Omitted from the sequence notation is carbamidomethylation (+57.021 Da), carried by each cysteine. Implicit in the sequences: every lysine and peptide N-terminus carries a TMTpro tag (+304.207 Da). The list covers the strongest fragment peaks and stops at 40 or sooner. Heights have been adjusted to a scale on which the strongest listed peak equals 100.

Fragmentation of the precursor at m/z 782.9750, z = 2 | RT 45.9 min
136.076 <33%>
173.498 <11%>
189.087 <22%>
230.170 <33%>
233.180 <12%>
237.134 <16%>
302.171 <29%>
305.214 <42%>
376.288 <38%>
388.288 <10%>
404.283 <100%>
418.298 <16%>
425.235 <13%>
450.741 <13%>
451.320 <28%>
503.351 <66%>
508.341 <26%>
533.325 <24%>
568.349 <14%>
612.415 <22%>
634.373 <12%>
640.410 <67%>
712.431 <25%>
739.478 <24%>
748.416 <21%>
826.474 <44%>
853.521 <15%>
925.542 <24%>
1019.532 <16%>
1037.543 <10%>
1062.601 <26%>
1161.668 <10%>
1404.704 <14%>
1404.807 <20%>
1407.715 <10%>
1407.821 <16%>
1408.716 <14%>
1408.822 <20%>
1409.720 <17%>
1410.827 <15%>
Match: VVHVNGFGK
Match confidence: 0.99
Chemical formula: C60[13C]14H119N15[15N]4O17; Theoretical neutral mass: 1563.9382 Da; Precursor error: -1.8 ppm; Explained intensity: 58%; Cleavages seen: 7 of 8; From protein: Dihydrolipoyl dehydrogenase, mitochondrial (Dld, Q6P6R2); Species: Rattus norvegicus; Precursor neutral mass: 1563.935 Da; Order not shown by the fragments: G6-F7
Ion assignments: {"404.283": "b_1+", "640.410": "b_3+", "503.351": "b_2+", "826.474": "y_5+", "305.214": "intact tag", "376.288": "a_1+", "451.320": "y_1+", "1062.601": "y_7+", "508.341": "y_2+", "712.431": "y_4+", "925.542": "y_6+", "739.478": "b_4+", "612.415": "a_3+", "237.134": "int VH", "853.521": "b_5+", "1161.668": "y_8+"}

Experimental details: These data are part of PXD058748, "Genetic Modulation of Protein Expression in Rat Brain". Sample organism: Rattus norvegicus. Peptides were generated by digestion with trypsin. Acquisition: HCD on Orbitrap Fusion.